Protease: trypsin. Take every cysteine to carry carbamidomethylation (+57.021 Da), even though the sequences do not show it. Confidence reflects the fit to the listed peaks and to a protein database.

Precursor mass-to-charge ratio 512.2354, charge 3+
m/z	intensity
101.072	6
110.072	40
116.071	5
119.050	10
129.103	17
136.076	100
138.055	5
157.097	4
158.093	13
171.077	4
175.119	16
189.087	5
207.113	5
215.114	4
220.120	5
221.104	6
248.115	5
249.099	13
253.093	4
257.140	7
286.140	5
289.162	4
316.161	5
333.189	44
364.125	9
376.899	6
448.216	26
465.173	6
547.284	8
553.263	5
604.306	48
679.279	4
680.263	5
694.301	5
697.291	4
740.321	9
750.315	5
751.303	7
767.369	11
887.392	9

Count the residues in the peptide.
Residues: 14.

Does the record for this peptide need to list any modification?
No.

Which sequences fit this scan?
QHDTTNAYGVDTGR
Estimated confidence: 0.99

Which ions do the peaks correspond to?
- 136.076: immonium Y
- 604.306: y(6)
- 333.189: y(3)
- 110.072: immonium H
- 448.216: y(4)
- 129.103: internal-GV-CO
- 175.119: y(1)
- 158.093: y(1)-NH3
- 249.099: b(2)-NH3
- 767.369: y(7)
- 364.125: b(3)-NH3
- 547.284: y(5)
- 751.303: b(7)-NH3
- 101.072: a(1)
- 465.173: b(4)-NH3
- 750.315: b(7)-H2O
- 248.115: b(2)-H2O
- 680.263: b(6)-NH3
- 316.161: y(3)-NH3
- 215.114: y(2)-NH3
- 157.097: internal-GV
- 679.279: b(6)-H2O
- 697.291: b(6)
- 253.093: internal-HD

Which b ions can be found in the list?
b6.